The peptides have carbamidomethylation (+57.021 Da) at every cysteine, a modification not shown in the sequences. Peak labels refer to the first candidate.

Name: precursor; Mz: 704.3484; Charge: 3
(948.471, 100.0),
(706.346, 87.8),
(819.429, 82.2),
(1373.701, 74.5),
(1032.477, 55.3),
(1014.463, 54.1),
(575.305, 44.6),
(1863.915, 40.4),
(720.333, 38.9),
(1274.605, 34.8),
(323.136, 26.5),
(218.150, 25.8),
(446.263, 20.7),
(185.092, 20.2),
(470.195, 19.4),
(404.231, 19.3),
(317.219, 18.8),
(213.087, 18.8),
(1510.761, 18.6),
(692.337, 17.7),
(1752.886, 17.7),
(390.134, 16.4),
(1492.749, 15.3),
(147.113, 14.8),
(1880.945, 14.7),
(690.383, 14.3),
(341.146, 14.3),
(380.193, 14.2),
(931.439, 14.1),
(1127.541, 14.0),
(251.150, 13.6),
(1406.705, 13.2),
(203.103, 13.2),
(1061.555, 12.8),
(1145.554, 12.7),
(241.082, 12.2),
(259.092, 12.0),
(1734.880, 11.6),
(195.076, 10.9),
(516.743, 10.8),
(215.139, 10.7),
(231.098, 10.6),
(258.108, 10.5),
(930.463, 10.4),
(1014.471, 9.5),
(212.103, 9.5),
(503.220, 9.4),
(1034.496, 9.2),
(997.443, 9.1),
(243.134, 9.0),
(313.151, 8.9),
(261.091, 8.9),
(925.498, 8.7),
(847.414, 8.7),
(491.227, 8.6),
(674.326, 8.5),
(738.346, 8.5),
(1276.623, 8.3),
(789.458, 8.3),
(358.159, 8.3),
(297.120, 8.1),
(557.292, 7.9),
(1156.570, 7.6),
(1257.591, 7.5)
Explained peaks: 948.47 y8; 706.35 y6; 819.43 y7; 1373.70 y12; 1032.48 b9-H2O; 575.31 y5; 1863.92 y16-NH3; 720.33 b6-H2O; 1274.61 b11-H2O; 218.15 y2; 446.26 y4; 317.22 y3; 213.09 b2-H2O; 1510.76 y13; 1752.89 y15; 390.13 internal MEE; 1492.75 y13-H2O; 147.11 y1; 1880.95 y16; 341.15 b3-H2O; 380.19 internal ELH; 251.15 internal LH; 203.10 a2; 1061.56 y9; 1145.55 b10-H2O; 241.08 internal EE-H2O; 259.09 internal EE; 1734.88 y15-H2O; 516.74 b9-H2O^2; 215.14 internal TL; 231.10 b2; 258.11 internal QE; 930.46 y8-H2O; 212.10 internal PN; 503.22 internal ELME; 243.13 internal EL; 313.15 internal PNT; 261.09 internal ME; 738.35 b6; 358.16 internal EEV; 557.29 y5-H2O
Proposed sequence: ETQELHPNTLELMEEVAK
Match probability: 0.99
Chemical formula: C90H147N23O33S; Theoretical neutral mass: 2110.0252 Da; Mass error: -0.9 ppm; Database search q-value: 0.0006; Protein's organism: Enterobacter cloacae; Precursor neutral mass: 2110.023 Da; Stretches of unproven order: E1-T2, E4-L5, P7-T9

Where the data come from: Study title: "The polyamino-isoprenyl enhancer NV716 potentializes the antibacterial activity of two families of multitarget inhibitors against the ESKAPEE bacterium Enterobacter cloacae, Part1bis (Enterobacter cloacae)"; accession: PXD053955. The sample was obtained from Enterobacter cloacae. Conditions of this sample: strain: ATCC 23355; material: cell lysate; extract: streptavidin enrichment of click-labelled proteins. The peptides come from proteins digested with trypsin. Acquisition instrument: Q Exactive Plus. Note that fragments of known charge are reported as if singly charged.